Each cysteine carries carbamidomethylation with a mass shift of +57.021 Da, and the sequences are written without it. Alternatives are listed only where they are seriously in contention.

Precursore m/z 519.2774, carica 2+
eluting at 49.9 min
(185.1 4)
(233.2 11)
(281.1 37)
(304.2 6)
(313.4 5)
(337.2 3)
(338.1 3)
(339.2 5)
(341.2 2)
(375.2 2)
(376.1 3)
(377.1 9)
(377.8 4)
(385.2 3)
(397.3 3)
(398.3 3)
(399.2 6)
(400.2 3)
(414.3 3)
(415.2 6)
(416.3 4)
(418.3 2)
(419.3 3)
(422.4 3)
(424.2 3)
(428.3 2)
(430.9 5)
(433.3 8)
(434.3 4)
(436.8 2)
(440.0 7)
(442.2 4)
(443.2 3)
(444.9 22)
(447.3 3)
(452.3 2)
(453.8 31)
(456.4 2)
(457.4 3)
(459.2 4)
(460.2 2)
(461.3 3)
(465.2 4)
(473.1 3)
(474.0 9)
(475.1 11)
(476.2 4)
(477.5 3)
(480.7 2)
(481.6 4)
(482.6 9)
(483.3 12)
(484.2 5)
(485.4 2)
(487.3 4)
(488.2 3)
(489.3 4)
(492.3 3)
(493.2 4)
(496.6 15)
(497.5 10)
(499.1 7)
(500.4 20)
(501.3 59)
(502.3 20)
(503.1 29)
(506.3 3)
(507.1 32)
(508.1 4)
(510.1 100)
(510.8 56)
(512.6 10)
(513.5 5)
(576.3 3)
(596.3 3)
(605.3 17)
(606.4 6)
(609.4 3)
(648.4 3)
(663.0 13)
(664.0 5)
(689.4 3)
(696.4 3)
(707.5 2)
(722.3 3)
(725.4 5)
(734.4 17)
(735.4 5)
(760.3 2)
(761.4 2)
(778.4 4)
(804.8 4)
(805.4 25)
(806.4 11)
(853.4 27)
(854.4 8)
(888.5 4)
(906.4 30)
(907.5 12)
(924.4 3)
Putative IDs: {"LAKEYEATL": "high, 99%"}
Precursor error: -3.7 ppm | Matched intensity: 36% | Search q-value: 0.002 | Species: Bos taurus | Observed mass: 1036.540 Da | Specificity: one end was not made by the enzyme
Ions assigned: {"233.2": "y2", "304.2": "y3", "433.3": "y4", "596.3": "y5", "725.4": "y6", "853.4": "y7", "924.4": "y8", "185.1": "b2", "442.2": "b4", "605.3": "b5", "734.4": "b6", "805.4": "b7", "906.4": "b8", "415.2": "y4-18", "424.2": "b4-18", "888.5": "b8-18", "453.8": "b8^2+ or y8-18^2+", "510.1": "precursor-18^2+", "606.4": "b5 13C", "735.4": "b6 13C", "806.4": "b7 13C", "854.4": "y7 13C"}

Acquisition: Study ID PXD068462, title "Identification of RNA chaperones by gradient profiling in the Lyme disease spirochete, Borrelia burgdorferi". Sample source (organism): Borreliella burgdorferi. Conditions of this sample: run type: fraction series; strain: B31-5A4; material: cell lysate; medium: BSK-II medium; extract: glycerol gradient 10-40% fraction; fraction: fraction 4. The sample was digested using trypsin. Acquired on LTQ Orbitrap Velos with CID. The fragment scans are low resolution (about ±0.5 m/z).